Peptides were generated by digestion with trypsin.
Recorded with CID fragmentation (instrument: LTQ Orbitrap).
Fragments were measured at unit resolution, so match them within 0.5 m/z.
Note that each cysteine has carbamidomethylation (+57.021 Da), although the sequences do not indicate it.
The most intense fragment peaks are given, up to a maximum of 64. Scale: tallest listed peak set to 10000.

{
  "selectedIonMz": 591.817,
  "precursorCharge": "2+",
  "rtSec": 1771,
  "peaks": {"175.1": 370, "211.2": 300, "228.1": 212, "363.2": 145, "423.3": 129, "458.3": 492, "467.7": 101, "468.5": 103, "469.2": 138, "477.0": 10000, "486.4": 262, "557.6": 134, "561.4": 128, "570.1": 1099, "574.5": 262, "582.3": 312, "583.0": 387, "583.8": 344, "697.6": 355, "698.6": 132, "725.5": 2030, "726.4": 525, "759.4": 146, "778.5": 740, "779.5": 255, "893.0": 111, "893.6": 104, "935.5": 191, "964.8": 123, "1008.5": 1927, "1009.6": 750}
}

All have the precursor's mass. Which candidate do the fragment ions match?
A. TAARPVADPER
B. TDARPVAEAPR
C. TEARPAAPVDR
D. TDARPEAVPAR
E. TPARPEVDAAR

C, sequence TEARPAAPVDR.

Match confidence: 0.99
Peak labels: y1 at 175.1 | b4 at 458.3 | y9++ at 477.0 | y4 at 486.4 | prec-H2O++ at 583.0 | b7 at 697.6 | b7 M+1 at 698.6 | y7 at 725.5 | y7 M+1 at 726.4 | b9 at 893.6 | b10 at 1008.5 | b10 M+1 at 1009.6